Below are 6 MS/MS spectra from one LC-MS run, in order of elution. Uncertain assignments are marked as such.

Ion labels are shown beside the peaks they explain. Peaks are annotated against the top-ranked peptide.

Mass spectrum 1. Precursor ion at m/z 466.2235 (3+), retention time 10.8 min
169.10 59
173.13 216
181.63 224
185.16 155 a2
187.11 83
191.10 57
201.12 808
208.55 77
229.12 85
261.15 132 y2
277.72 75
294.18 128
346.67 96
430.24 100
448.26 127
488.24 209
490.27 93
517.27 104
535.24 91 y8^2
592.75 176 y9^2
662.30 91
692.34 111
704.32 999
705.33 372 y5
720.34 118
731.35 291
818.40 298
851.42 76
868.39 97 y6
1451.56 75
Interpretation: IVDSNYK[Carboxymethyl]EENK
Estimated confidence: likely, 70%

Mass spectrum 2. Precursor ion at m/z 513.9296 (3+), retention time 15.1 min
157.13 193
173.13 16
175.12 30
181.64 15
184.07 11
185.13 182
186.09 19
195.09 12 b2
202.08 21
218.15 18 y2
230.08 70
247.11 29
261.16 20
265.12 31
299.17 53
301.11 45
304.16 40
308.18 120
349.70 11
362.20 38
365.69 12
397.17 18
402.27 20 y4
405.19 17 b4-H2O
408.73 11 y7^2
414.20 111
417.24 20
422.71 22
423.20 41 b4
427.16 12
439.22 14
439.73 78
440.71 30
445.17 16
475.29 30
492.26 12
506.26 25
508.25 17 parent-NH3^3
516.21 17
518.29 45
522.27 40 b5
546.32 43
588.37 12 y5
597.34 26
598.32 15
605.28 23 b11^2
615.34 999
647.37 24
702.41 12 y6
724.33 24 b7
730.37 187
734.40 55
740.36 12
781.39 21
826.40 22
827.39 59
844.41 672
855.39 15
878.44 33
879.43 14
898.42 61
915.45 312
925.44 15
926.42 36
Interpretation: HGIDVSDNNK[Carboxymethyl]ALAK
Estimated confidence: toss-up, 40%

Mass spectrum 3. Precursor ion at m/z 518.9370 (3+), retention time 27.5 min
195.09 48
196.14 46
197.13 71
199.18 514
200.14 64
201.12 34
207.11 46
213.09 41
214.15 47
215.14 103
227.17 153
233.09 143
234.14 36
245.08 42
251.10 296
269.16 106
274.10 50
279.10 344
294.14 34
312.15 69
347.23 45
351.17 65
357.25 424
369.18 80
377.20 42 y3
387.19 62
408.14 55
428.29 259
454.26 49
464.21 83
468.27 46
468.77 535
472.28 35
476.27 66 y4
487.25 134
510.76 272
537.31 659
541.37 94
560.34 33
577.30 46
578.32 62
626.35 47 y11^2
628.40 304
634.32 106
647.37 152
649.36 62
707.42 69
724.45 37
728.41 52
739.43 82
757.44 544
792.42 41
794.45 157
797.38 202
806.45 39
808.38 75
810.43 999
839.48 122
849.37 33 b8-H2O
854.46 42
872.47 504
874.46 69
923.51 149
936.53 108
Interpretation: ESSPSHIELVVTEK
Estimated confidence: long shot, 35%

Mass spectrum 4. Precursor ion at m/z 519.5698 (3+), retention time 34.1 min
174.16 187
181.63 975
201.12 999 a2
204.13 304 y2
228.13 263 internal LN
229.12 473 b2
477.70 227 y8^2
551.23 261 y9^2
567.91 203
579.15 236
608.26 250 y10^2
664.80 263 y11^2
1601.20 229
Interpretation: DLLNFNDDH[Carbamidomethyl]PDGK
Estimated confidence: long shot, 10%
Alternative assignments: DLLNFND[Carbamidomethyl]DHPDGK - long shot, 10%; DLLNFNDD[Carbamidomethyl]HPDGK - long shot, 10%; DLLNFNDDHPD[Carbamidomethyl]GK - long shot, 5%

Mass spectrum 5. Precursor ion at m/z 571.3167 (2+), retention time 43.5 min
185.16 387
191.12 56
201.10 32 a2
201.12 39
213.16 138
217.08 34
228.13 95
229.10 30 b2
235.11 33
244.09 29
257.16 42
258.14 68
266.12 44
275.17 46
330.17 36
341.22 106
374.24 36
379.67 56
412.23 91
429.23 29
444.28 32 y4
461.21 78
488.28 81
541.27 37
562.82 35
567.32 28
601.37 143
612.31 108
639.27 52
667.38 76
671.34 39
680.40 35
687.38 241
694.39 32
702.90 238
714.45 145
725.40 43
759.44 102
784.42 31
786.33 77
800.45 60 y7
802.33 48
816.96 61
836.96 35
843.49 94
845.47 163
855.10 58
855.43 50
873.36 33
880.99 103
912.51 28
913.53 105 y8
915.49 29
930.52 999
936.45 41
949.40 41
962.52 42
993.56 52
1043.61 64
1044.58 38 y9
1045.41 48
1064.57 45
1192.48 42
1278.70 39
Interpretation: PMLQDLPSIK
Estimated confidence: toss-up, 50%

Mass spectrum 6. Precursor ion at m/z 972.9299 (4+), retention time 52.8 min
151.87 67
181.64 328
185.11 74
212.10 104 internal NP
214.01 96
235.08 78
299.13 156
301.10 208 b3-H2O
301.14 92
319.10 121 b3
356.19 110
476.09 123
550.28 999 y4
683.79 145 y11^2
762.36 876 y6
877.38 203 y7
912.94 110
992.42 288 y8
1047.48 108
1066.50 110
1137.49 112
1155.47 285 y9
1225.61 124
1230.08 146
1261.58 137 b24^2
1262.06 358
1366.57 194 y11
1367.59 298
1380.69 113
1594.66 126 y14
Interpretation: ASC[Carbamidomethyl]AFYPHGLGHM[Oxidation]LGLDVHDVGGNPNYDDPDPMFR via the M+1 peak
Estimated confidence: toss-up, 60%

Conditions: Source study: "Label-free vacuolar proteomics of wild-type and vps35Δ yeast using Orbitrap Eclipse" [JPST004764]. organism=Saccharomyces cerevisiae. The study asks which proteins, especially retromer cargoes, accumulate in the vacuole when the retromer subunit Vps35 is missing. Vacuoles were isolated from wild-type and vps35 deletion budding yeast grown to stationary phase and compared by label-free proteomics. Experimental condition: strain: BY4741; material: isolated vacuoles; genotype: vps35 deletion; time: stationary phase. The proteins underwent trypsin digestion. How were the spectra acquired? On Orbitrap Eclipse, using HCD.